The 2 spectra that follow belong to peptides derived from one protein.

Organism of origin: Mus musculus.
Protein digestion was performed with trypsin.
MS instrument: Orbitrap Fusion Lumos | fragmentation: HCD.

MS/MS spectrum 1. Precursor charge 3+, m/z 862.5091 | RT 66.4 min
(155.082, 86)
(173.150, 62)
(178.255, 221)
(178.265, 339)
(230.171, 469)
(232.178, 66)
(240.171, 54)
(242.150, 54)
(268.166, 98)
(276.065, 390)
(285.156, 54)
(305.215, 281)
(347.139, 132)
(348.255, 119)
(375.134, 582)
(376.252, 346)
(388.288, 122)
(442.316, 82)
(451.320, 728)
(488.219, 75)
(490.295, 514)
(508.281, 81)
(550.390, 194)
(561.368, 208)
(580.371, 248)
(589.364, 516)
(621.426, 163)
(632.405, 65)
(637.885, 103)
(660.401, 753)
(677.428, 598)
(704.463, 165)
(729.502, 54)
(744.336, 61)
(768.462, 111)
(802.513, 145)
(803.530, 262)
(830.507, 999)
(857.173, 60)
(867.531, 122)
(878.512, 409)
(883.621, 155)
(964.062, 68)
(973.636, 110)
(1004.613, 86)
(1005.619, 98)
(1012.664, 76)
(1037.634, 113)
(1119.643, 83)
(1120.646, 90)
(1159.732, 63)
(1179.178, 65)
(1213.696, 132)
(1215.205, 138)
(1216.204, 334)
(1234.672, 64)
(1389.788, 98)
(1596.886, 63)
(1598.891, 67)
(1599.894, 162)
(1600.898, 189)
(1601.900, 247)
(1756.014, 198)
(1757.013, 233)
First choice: (+304.21)-ANVAK(+42.01)PGLVDDFEK(+304.21)K(+304.21)
Certainty: fairly confident
Interpreted peaks: 155.082 is int PG; 240.171 is int K(+42.01)P-CO; 242.150 is int AK(+42.01); 268.166 is int K(+42.01)P; 285.156 is int NVA; 305.215 is intact tag; 348.255 is a_1; 376.252 is b_1; 442.316 is y_2^2; 451.320 is y_1; 490.295 is b_2; 561.368 is a_3; 580.371 is y_4^2; 589.364 is b_3; 632.405 is a_4; 637.885 is y_5^2; 660.401 is b_4; 802.513 is a_5; 830.507 is b_5; 878.512 is y_10^2; 883.621 is y_2; 1012.664 is y_3; 1159.732 is y_4; 1389.788 is y_6; 1756.014 is y_10; 1757.013 is y_10 13C

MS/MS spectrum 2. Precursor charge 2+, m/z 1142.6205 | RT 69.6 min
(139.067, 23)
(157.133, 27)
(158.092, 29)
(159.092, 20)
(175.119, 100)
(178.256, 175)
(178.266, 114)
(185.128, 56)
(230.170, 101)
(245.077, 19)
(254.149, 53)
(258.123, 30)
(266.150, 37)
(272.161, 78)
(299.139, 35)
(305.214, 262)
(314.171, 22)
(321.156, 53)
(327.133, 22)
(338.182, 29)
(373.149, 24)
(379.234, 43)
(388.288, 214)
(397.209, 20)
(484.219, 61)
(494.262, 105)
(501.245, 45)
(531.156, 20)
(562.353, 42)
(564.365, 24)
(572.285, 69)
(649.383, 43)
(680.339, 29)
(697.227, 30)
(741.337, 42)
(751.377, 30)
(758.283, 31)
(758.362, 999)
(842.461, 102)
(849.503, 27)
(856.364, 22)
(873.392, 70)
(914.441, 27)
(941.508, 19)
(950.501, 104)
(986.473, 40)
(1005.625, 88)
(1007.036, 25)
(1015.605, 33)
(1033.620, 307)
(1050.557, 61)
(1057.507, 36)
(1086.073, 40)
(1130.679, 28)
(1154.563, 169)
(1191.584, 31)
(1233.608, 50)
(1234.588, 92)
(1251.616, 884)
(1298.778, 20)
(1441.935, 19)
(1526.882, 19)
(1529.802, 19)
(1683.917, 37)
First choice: LASLSEK(+304.21)PPAIDWAYYR
Certainty: confident
Interpreted peaks: 157.133 is a_2; 158.092 is y_1-NH3; 159.092 is Imm-W; 175.119 is y_1; 185.128 is b_2; 254.149 is b_3-H2O; 258.123 is int WA; 266.150 is int PPA; 272.161 is b_3; 299.139 is int YY-CO; 305.214 is intact tag; 321.156 is y_2-NH3; 327.133 is int YY; 338.182 is y_2; 373.149 is int DWA; 379.234 is int PPAI; 397.209 is int PAID; 484.219 is y_3-NH3; 494.262 is int PPAID; 501.245 is y_3; 562.353 is int EK(+304.21); 572.285 is y_4; 649.383 is int SEK(+304.21); 680.339 is int PPAIDW; 741.337 is y_5-NH3; 758.362 is y_5; 842.461 is y_11^2; 856.364 is y_6-NH3; 873.392 is y_6; 950.501 is y_13^2; 986.473 is y_7; 1005.625 is a_7; 1007.036 is y_14^2; 1015.605 is b_7-H2O; 1033.620 is b_7; 1050.557 is y_15^2; 1057.507 is y_8; 1086.073 is y_16^2; 1130.679 is b_8; 1154.563 is y_9; 1233.608 is y_10-H2O; 1234.588 is y_10-NH3; 1251.616 is y_10; 1526.882 is b_12; 1683.917 is y_11

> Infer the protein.
ATP synthase peripheral stalk subunit d, mitochondrial (Atp5pd, Q9DCX2).

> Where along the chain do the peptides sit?
LASLSEKPPAIDWAYYR (42-58), ANVAKPGLVDDFEKK (59-73).

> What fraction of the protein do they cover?
The peptides include 32 of the 161 residues of the protein (20%).